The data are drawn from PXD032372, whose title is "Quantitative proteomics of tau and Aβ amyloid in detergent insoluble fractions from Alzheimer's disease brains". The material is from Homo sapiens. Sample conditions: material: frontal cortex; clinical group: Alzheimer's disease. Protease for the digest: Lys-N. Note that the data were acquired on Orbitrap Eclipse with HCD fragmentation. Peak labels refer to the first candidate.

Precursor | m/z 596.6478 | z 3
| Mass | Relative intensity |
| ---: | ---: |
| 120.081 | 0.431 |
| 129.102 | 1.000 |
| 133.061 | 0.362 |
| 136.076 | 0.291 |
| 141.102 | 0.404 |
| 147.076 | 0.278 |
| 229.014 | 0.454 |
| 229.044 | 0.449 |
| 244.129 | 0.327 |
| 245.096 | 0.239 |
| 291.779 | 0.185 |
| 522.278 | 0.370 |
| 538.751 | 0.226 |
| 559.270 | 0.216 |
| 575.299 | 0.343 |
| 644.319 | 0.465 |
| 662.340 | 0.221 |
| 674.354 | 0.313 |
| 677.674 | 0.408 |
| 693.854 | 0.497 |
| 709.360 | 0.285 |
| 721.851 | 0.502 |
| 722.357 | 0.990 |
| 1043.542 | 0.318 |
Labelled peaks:
133.061,y1+
1043.542,b9+
522.278,b9++
644.319,b11++
693.854,b12++
First choice: KRVKDSDDVPM(+15.99)VLVGN
Confidence in the match: highly likely, 90%
Mods: oxidation on M11; Elemental formula: C75H130N22O26S; Monoisotopic mass: 1786.9247 Da; Mass error: -1.8 ppm; Cleavages seen: 4 of 15; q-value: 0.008; Measured neutral mass: 1786.922 Da